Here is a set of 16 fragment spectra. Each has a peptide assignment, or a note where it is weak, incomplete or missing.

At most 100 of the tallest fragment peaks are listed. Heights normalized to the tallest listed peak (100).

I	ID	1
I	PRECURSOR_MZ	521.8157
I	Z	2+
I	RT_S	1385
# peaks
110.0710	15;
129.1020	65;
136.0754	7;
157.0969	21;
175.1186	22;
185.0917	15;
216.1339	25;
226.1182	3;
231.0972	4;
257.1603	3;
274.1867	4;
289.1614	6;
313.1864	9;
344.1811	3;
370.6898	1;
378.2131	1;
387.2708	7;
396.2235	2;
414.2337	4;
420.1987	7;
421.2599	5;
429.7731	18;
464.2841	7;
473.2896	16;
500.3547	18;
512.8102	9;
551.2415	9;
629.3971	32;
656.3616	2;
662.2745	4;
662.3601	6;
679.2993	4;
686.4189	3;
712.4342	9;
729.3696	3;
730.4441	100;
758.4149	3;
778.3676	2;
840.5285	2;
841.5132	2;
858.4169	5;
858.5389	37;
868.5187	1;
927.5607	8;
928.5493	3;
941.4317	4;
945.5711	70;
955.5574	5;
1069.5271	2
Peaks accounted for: y6 = 730.4441; y8 = 945.5711; y7 = 858.5389; y5 = 629.3971; internal SK = 216.1339; y1 = 175.1186; a2 = 157.0969; y7++ = 429.7731; y4 = 500.3547; y8++ = 473.2896; b2 = 185.0917; precursor-H2O++ = 512.8102; y6-H2O = 712.4342; b3 = 313.1864; y8-H2O = 927.5607; y8-H2O++ = 464.2841; y3 = 387.2708; y7-NH3++ = 421.2599; internal TE = 231.0972; y2 = 274.1867; b4 = 414.2337; y2-NH3 = 257.1603; y8-NH3 = 928.5493; internal TEL = 344.1811; b6 = 656.3616; b4-H2O = 396.2235; y7-NH3 = 841.5132; y7-H2O = 840.5285; b8 = 868.5187
Peptide: PSKTELIVR [very high]

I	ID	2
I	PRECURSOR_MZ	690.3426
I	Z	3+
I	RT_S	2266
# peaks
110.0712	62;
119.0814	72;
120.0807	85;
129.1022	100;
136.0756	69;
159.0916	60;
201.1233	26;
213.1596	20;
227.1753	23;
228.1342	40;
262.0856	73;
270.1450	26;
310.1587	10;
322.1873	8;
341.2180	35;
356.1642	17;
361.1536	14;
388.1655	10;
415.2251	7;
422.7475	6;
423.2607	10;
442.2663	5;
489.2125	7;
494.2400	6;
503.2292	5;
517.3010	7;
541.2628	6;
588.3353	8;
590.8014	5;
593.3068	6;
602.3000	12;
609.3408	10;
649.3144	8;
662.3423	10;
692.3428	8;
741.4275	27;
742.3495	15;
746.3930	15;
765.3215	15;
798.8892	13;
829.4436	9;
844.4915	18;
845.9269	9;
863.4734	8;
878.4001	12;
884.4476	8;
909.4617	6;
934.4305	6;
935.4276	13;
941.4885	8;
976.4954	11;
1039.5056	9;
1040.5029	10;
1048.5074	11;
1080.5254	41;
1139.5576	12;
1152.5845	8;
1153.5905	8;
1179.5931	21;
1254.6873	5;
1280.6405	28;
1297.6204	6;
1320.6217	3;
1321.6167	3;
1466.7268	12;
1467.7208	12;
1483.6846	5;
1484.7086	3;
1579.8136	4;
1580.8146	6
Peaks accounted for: y1-H2O = 129.1022; b2 = 262.0856; imm(Y) = 136.0756; imm(H) = 110.0712; imm(W) = 159.0916; y8 = 1080.5254; internal VQL = 341.2180; y10 = 1280.6405; y9 = 1179.5931; y5 = 746.3930; b3 = 361.1536; b5 = 602.3000; y11 iso1 = 1467.7208; y11 = 1466.7268; y4 = 609.3408; internal C[Carbamidomethyl]VQ = 388.1655; y3 = 423.2607; y13-NH3++ = 845.9269; b4 = 489.2125; y12 iso1 = 1580.8146; y6 = 909.4617; y12 = 1579.8136
Peptide: TC[Carbamidomethyl]VQLWTVGNYHWYLK via the M+1 peak [very high]

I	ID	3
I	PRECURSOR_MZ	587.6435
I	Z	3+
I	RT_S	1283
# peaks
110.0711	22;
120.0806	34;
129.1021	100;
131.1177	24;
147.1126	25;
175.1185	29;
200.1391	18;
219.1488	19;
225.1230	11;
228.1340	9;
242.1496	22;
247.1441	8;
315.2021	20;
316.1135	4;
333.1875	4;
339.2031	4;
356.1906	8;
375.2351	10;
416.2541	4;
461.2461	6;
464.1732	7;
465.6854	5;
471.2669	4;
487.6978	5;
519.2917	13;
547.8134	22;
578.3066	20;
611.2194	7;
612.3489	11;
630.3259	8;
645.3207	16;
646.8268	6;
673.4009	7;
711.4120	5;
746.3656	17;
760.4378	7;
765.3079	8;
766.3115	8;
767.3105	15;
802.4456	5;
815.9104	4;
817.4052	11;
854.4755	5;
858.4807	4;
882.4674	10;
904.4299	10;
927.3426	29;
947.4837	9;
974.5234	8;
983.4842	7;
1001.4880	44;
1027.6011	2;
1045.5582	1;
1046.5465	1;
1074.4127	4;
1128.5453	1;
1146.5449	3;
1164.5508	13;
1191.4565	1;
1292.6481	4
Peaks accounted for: y1-H2O = 129.1021; y10 = 1001.4880; y1 = 147.1126; b2 = 242.1496; y3 = 315.2021; y2-H2O = 200.1391; y7 = 746.3656; y6 = 645.3207; y11 = 1164.5508; internal NIKY = 519.2917; b2-NH3 = 225.1230; y8 = 817.4052; y9 = 904.4299; b3 = 356.1906; b6 = 760.4378; y10-H2O = 983.4842; y12++ = 646.8268; y4 = 416.2541; y15-NH3++ = 815.9104; y12 = 1292.6481; y11-H2O = 1146.5449
Peptide: LQNIKYPSATNN[Deamidated]TPAK [low]; else LQNIKYPSATN[Deamidated]NTPAK [low]

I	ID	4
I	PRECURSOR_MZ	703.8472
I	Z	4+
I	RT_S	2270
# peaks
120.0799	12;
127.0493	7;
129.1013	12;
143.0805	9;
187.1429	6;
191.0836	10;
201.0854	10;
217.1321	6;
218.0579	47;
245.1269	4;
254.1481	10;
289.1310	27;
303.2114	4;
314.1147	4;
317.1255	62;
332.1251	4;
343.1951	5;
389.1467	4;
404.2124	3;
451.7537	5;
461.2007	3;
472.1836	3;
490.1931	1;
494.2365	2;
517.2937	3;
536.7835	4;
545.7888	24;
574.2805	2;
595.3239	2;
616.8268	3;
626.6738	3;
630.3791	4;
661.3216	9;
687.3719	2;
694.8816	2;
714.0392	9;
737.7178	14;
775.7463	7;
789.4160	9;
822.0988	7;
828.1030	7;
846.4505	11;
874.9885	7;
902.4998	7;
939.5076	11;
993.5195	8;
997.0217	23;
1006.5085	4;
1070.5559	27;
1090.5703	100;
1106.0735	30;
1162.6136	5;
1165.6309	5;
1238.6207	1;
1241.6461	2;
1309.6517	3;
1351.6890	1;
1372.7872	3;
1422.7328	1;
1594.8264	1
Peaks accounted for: y10 = 1090.5703; internal C[Carbamidomethyl]GV = 317.1255; y10++ = 545.7888; y1-H2O = 129.1013; imm(F) = 120.0799; y8 = 846.4505; internal GVP = 254.1481; b5 = 661.3216; y9 = 993.5195; y10-H2O++ = 536.7835; y6 = 630.3791; y4 = 404.2124; internal PFTD = 461.2007; y5 = 517.2937; internal PFTDL = 574.2805; y11++ = 595.3239
Peptide: EFQ[Deamidated]RVTISGEEKC[Carbamidomethyl]GVPFTDLLDAAK via the M+1 peak [low]; else EFQRVTISGEEKC[Carbamidomethyl]GVPFTDLLDAAK via the M+2 peak [low]

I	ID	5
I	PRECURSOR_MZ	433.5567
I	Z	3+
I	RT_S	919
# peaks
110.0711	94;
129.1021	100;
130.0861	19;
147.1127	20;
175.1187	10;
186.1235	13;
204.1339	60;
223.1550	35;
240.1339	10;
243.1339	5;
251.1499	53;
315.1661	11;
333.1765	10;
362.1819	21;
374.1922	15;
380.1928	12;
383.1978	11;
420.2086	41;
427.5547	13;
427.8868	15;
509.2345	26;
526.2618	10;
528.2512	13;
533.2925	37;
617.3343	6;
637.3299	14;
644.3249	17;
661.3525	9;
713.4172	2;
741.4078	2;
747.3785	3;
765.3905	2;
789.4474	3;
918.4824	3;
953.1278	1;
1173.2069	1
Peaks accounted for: y1-H2O = 129.1021; imm(H) = 110.0711; y2 = 204.1339; b2 = 251.1499; y4 = 420.2086; y5 = 533.2925; a2 = 223.1550; b4 = 509.2345; b3-H2O = 362.1819; y1 = 147.1127; y1-NH3 = 130.0861; y6-NH3 = 644.3249; precursor-NH3+++ iso1 = 427.8868; b6-H2O++ = 374.1922; b5 = 637.3299; y2-H2O = 186.1235; precursor-NH3+++ = 427.5547; b3 = 380.1928; y3-H2O = 315.1661; b6++ = 383.1978; y3 = 333.1765; y6 = 661.3525; internal LE = 243.1339; b6-H2O = 747.3785; y7 = 789.4474; y8 = 918.4824; b6 = 765.3905
Peptide: HLEEKQLSEGK via the M+1 peak [very high]

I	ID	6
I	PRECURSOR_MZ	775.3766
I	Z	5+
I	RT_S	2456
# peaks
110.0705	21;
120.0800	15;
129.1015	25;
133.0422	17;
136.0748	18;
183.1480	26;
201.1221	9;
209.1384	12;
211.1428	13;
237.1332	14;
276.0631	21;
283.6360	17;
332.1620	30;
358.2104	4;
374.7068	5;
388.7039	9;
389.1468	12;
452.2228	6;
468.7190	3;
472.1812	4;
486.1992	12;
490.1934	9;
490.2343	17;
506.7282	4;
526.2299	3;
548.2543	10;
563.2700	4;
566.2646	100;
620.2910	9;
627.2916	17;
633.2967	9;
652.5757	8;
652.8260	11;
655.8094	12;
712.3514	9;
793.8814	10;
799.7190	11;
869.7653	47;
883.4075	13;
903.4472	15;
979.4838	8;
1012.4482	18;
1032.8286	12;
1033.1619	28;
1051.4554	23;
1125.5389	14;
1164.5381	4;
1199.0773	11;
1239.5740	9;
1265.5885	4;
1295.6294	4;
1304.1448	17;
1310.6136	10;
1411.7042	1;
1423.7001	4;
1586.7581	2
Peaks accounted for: b5 = 566.2646; y22+++ = 869.7653; b6++ = 332.1620; y26+++ iso1 = 1033.1619; internal PL-CO = 183.1480; b9 = 1051.4554; internal C[Carbamidomethyl]D = 276.0631; imm(H) = 110.0705; y9 = 1012.4482; imm(Y) = 136.0748; y6 = 627.2916; b5++ = 283.6360; y5 = 490.2343; y22++ = 1304.1448; imm(C(cam)) = 133.0422; imm(F) = 120.0800; y23+++ = 903.4472; b2 = 237.1332; y10 = 1125.5389; internal PL = 211.1428; y8 = 883.4075; y12++ = 655.8094; internal LC[Carbamidomethyl]D = 389.1468; y26+++ = 1032.8286; internal PLC[Carbamidomethyl]D = 486.1992; a2 = 209.1384; y20++ = 1199.0773; y20+++ = 799.7190; b5-H2O = 548.2543; y14++ = 793.8814; y12 = 1310.6136; y13++ = 712.3514; b7++ = 388.7039; y11 = 1239.5740; b11++ = 633.2967; y11++ = 620.2910; internal C[Carbamidomethyl]DLT = 490.1934; y25+++ = 979.4838; b4 = 452.2228; internal PIF = 358.2104; b11 = 1265.5885; y10++ = 563.2700; b10 = 1164.5381; y13 = 1423.7001; y9++ = 506.7282; y22-NH3++ = 1295.6294; b9++ = 526.2299; b8++ = 468.7190; y14 = 1586.7581
Peptide: HVNTNPLC[Carbamidomethyl]DLTPIFKDYEKYLANIEQQHGNSGR via the M+1 peak [very high]

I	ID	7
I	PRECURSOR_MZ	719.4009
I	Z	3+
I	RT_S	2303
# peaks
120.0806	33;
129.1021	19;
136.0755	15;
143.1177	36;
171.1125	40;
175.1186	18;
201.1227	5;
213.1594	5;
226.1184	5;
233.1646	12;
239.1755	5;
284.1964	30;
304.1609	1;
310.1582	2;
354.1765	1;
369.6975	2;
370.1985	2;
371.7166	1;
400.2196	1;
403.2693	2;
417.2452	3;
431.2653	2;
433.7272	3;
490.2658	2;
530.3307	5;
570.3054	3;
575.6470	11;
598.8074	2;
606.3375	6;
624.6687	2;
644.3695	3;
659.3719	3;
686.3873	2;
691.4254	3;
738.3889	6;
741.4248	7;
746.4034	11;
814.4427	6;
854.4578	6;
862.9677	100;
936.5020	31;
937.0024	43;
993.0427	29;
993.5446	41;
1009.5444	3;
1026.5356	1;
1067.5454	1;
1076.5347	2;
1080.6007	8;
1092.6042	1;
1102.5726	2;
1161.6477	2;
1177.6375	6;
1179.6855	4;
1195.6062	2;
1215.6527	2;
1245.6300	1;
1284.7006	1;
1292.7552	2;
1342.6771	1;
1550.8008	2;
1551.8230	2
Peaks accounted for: y14++ = 862.9677; y15++ iso1 = 937.0024; y16++ iso1 = 993.5446; b2 = 171.1125; a2 = 143.1177; imm(F) = 120.0806; y15++ = 936.5020; b3 = 284.1964; y16++ = 993.0427; y1 = 175.1186; y6 = 746.4034; y13++ = 814.4427; internal PQQRLD = 738.3889; y14-NH3++ = 854.4578; internal VL = 213.1594; y4 = 530.3307; internal LS = 201.1227; internal PQ = 226.1184; y5 = 659.3719; y3 = 417.2452; b4 = 431.2653; y9 = 1102.5726; a4 = 403.2693; y11++ = 686.3873; y15+++ = 624.6687; y10 = 1215.6527; y2 = 304.1609; y3-NH3 = 400.2196; internal PQQ = 354.1765
Peptide: AVLFPQQRLDQLSEIIER via the M+1 peak [very high]

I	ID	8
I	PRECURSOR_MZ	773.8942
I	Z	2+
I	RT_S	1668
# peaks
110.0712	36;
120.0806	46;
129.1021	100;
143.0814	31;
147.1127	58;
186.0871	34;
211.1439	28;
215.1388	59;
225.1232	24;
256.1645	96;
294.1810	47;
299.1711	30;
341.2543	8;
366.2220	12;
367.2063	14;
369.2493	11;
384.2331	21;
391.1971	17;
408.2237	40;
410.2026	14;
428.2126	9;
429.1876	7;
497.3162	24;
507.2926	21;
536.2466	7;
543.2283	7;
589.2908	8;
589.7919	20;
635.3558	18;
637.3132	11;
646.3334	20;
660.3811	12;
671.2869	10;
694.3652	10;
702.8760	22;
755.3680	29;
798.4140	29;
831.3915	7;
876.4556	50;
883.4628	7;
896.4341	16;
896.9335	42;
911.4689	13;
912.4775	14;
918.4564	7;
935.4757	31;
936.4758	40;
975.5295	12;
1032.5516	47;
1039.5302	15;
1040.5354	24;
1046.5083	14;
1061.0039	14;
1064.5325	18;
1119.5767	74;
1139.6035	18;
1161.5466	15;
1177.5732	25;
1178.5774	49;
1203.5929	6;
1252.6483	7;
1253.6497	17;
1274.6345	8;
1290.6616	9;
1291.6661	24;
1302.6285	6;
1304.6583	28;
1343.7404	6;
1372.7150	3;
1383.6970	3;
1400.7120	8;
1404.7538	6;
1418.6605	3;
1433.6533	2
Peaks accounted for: y1-H2O = 129.1021; b3 = 256.1645; y1 = 147.1127; y9 = 1178.5774; y2 = 294.1810; imm(F) = 120.0806; y3 = 408.2237; imm(H) = 110.0712; b2 = 143.0814; y7 = 935.4757; y6 = 798.4140; b9 = 1040.5354; y10 = 1291.6661; y11++ = 702.8760; y4 = 507.2926; y9++ = 589.7919; y10++ = 646.3334; y8 = 1064.5325; b10 = 1139.6035; y5 = 635.3558; y3-NH3 = 391.1971; b11 = 1253.6497; y9-NH3 = 1161.5466; b8 = 912.4775; b4 = 369.2493; y11-NH3++ = 694.3652; b12 = 1400.7120; y10-NH3 = 1274.6345; y7-NH3 = 918.4564; y11 = 1404.7538; b12-NH3 = 1383.6970; a12 = 1372.7150
Peptide: AALLNQ[Deamidated]HYQVNFK [high]

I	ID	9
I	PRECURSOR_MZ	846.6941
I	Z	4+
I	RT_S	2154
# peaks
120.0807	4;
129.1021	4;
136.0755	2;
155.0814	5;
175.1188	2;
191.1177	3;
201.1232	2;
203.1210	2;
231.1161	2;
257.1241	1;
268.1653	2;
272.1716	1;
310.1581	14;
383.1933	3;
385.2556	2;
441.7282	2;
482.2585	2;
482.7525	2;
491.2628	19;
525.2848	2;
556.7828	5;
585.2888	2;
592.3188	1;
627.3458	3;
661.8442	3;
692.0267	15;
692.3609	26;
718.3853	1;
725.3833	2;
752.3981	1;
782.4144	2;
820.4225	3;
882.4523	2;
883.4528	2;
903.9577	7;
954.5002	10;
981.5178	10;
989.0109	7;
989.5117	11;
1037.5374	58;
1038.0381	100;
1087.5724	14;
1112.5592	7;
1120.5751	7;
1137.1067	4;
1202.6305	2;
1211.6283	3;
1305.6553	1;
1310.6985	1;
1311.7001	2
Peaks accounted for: y19++ iso1 = 1038.0381; y19++ = 1037.5374; y19+++ iso1 = 692.3609; b7++ = 491.2628; y19+++ = 692.0267; y18++ iso1 = 989.5117; y8 = 954.5002; b7 = 981.5178; b8 = 1112.5592; y18++ = 989.0109; y16++ = 903.9577; b8++ = 556.7828; internal PG = 155.0814; b6 = 627.3458; internal PGLD = 383.1933; y11++ = 661.8442; b9 = 1211.6283; internal MV-CO = 203.1210; internal PGL = 268.1653; y13++ = 782.4144; b7-NH3++ = 482.7525; internal K[Biotin]MV = 585.2888; internal GLK[Biotin] = 525.2848; b7-H2O++ = 482.2585; y3 = 385.2556; b2 = 201.1232; y1 = 175.1188; b10 iso1 = 1311.7001; internal MV = 231.1161; y12++ = 718.3853; y11-NH3 = 1305.6553; b10 = 1310.6985; y6-H2O = 752.3981; internal QQ = 257.1241; y2 = 272.1716
Peptide: VTQQGLK[Biotin]MVVPGLDGAQIPRDPSQQELPR [high]

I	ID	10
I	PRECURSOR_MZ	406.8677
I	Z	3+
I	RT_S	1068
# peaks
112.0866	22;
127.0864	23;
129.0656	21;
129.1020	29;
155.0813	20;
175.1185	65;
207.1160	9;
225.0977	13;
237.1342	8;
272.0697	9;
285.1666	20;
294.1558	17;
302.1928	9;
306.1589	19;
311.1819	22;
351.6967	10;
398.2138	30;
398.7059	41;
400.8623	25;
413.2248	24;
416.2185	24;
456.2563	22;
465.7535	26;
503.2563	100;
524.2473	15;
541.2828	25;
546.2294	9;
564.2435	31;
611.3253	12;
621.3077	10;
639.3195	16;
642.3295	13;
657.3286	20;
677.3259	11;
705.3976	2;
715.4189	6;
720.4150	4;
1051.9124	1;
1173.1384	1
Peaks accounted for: y1 = 175.1185; y4 = 564.2435; precursor-NH3+++ = 400.8623; b4 = 541.2828; b3 = 413.2248; imm(R-NH3) = 112.0866; b2 = 285.1666; y2 = 306.1589; y5 = 677.3259; y4-H2O = 546.2294; b3++ = 207.1160
Peptide: RQQQLEEMR via the M+1 peak [very high]

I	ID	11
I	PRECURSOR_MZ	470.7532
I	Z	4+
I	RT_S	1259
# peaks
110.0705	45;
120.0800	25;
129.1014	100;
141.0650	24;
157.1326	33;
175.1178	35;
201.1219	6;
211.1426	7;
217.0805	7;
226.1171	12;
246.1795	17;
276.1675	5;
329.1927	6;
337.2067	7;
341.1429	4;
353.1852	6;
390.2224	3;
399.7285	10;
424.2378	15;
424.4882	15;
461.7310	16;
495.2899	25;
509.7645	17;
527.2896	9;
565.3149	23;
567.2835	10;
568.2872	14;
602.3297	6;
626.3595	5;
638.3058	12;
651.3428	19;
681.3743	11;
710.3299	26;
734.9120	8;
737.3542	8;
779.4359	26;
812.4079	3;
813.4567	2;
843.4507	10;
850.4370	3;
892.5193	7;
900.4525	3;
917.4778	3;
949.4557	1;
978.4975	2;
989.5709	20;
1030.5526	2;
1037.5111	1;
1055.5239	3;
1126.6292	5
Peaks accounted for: imm(H) = 110.0705; y1 = 175.1178; y6 = 779.4359; y8++ = 495.2899; imm(F) = 120.0800; y14+++ = 565.3149; y8 = 989.5709; y5 = 651.3428; y14++++ = 424.2378; y14++++ iso1 = 424.4882; y12++ = 734.9120; y7 = 892.5193; y9 = 1126.6292; internal N[Deamidated]PQ = 341.1429; y6++ = 390.2224
Peptide: AN[Deamidated]PQDKVHPIKSEFIR [moderate]; else ANPQDKVHPIKSEFIR via the M+1 peak [very low]; else ANPQ[Deamidated]DKVHPIKSEFIR [very low]

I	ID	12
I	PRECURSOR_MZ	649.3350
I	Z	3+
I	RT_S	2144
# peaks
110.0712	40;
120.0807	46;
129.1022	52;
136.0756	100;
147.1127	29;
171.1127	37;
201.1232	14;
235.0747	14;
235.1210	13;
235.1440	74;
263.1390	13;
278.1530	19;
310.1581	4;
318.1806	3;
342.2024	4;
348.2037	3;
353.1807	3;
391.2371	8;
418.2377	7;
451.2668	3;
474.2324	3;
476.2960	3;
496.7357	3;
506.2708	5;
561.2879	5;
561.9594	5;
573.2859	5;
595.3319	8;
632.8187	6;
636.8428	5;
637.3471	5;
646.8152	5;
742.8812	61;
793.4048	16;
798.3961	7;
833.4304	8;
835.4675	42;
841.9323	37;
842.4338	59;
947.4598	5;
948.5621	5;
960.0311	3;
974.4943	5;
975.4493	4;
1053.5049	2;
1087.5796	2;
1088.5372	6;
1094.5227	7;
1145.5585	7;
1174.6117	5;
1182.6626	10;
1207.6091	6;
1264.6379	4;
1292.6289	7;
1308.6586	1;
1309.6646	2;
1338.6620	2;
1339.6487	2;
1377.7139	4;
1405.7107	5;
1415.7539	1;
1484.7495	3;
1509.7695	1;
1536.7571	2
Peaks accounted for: imm(Y) = 136.0756; a2 = 235.1440; y13++ = 742.8812; y15++ iso1 = 842.4338; y1-H2O = 129.1022; imm(F) = 120.0807; internal IG = 171.1127; y15++ = 841.9323; y1 = 147.1127; y2 = 278.1530; y14++ = 793.4048; b2 = 263.1390; y5 = 595.3319; y3 = 391.2371; y11++ iso1 = 637.3471; y11++ = 636.8428; b8-NH3 = 975.4493; y13 = 1484.7495; internal IGF = 318.1806; b14-H2O = 1536.7571
Peptide: YVPTPDRYSSAIGFLMK via the M+1 peak [very high]

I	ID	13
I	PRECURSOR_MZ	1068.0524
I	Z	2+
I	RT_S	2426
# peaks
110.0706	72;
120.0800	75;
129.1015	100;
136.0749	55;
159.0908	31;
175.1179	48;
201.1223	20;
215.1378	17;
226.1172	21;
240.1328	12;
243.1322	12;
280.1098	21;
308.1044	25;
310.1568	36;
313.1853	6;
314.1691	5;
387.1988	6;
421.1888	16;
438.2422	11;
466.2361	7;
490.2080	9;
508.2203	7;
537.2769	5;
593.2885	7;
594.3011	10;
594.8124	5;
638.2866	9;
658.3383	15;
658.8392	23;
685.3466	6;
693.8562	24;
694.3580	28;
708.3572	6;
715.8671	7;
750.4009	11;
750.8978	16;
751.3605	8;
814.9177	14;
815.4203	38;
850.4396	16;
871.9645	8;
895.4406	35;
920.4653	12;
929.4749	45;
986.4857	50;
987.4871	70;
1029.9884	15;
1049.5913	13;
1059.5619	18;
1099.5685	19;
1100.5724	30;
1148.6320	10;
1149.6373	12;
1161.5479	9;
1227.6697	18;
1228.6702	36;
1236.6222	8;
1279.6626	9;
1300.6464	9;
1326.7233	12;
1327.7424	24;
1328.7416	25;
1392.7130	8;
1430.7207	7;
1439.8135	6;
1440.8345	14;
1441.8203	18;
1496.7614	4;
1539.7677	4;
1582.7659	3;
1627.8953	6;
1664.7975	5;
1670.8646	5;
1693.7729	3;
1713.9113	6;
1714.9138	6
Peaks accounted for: imm(F) = 120.0800; y8 iso1 = 987.4871; y8 = 986.4857; y1 = 175.1179; y10 iso1 = 1228.6702; imm(W) = 159.0908; y9 iso1 = 1100.5724; b2 = 308.1044; a2 = 280.1098; y9 = 1099.5685; y10 = 1227.6697; b3 = 421.1888; y11 = 1326.7233; b4-H2O = 490.2080; b4 = 508.2203; y12 = 1439.8135; internal LSW = 387.1988
Peptide: C[Carbamidomethyl]FLSWLVKIPSEQEQLR via the M+2 peak [very high]

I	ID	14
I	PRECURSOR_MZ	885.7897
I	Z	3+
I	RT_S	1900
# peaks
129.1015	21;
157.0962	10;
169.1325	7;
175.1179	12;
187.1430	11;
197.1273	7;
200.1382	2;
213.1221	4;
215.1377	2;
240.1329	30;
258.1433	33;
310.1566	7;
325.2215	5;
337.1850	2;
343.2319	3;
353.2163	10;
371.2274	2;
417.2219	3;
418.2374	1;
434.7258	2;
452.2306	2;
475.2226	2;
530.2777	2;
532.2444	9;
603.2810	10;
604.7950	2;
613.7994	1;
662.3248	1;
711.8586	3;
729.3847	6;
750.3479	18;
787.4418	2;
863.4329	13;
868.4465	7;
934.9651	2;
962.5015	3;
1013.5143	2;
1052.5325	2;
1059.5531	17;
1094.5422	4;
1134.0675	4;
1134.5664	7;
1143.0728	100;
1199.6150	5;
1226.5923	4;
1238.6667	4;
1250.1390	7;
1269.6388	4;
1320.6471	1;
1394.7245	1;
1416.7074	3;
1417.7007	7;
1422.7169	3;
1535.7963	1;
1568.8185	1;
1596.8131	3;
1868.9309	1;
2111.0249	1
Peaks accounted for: y19++ = 1143.0728; b3 = 258.1433; b3-H2O = 240.1329; a2 = 129.1015; y7 = 750.3479; y10 = 1059.5531; y8 = 863.4329; y1 = 175.1179; internal TI-CO = 187.1430; b4-H2O = 353.2163; b2 = 157.0962; y6 = 603.2810; y5 = 532.2444; y14 = 1417.7007; internal PV-CO = 169.1325; internal PV = 197.1273; y21++ = 1250.1390; internal PYRPK[Biotin] = 868.4465; y19-NH3++ = 1134.5664; y20++ = 1199.6150; b9 = 1238.6667; y19-H2O++ = 1134.0675; y18++ = 1094.5422; y9 = 962.5015; a4 = 343.2319; internal PYR = 417.2219; b13 = 1596.8131; internal TI = 215.1377; y16++ = 934.9651; b7 = 787.4418; y10++ = 530.2777; b4 = 371.2274; internal PK[Biotin] = 452.2306; y4 = 475.2226; a13 = 1568.8185; y16 = 1868.9309; y13 = 1320.6471
Peptide: GVTIPYRPK[Biotin]PSSSPVIFAGGQDR [high]

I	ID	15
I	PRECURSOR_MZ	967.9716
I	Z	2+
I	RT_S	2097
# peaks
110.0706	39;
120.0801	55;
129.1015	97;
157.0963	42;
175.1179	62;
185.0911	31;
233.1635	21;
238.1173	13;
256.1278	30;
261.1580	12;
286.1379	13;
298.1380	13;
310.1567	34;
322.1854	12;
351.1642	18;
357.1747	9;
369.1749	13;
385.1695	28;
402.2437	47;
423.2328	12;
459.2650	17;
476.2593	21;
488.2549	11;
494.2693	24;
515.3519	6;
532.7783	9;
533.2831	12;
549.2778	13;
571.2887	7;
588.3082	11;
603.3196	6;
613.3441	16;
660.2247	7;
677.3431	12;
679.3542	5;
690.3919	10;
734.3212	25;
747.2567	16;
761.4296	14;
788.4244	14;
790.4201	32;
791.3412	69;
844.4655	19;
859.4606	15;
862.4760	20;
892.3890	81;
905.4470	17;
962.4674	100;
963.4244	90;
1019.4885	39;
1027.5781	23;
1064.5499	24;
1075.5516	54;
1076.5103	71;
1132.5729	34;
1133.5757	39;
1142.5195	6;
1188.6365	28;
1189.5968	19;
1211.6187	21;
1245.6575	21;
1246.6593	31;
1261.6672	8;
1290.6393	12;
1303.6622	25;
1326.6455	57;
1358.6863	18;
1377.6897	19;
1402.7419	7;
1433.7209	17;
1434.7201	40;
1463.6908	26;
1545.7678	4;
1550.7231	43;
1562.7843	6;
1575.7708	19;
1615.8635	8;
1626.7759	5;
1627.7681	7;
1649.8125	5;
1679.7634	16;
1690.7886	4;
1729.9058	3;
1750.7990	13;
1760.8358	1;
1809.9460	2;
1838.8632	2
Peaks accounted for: a2 = 129.1015; y1 = 175.1179; y3 = 402.2437; b2 = 157.0963; y13 iso1 = 1434.7201; y9 = 1019.4885; y10 iso1 = 1133.5757; y10 = 1132.5729; y11 iso1 = 1246.6593; y11 = 1245.6575; y12-H2O = 1358.6863; y4 = 459.2650; y13 = 1433.7209; y8 = 859.4606; y7 = 788.4244; b3 = 286.1379; y5 = 588.3082; b16-H2O = 1627.7681; y16-NH3 = 1760.8358
Peptide: GVESQGMLLC[Carbamidomethyl]ASIEGINR via the M+1 peak [low]; else GVESQ[Deamidated]GMLLC[Carbamidomethyl]ASIEGINR [very low]

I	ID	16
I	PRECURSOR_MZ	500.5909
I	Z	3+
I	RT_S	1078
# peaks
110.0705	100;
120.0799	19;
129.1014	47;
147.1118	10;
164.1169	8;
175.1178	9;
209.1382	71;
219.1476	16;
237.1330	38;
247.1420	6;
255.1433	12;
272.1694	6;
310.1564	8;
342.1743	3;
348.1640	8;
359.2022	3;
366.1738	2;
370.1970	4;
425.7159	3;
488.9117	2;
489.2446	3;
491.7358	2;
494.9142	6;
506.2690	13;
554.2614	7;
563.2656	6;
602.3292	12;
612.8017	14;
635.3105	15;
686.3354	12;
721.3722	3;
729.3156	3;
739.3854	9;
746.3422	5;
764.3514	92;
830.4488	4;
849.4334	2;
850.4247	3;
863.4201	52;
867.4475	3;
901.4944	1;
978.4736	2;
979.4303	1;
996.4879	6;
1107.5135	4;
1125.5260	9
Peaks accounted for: imm(H) = 110.0705; y1-H2O = 129.1014; imm(F) = 120.0799; y8++ = 612.8017; y9++ = 686.3354; y3 = 602.3292; y1 = 147.1118; y4 = 739.3854; y7 = 1125.5260; y7-H2O++ = 554.2614; precursor-NH3+++ = 494.9142; y7++ = 563.2656; y6 = 996.4879; y4++ = 370.1970; y7-H2O = 1107.5135; y5-NH3 = 850.4247; y5 = 867.4475; y4-H2O = 721.3722; y5-NH3++ = 425.7159; b8-NH3++ = 491.7358; y5-H2O = 849.4334; y6-H2O = 978.4736
Peptide: KFVEEQHTK[Biotin]K [high]

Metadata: The sample analysed here came from Homo sapiens. The study asks how cells balance plasma membrane budding and late endosome fusion in extracellular vesicle release, following up a CRISPRa screen that identified MARCKSL1 as a regulator of CD63 surface display. These runs are gel bands from TurboID proximity biotinylation pull-downs used to find MARCKSL1 interaction partners in human cells. TurboID streptavidin pull-down gel bands; reduction, alkylation, in-gel trypsin digestion. The sample was digested using trypsin. The method of fragmentation was HCD.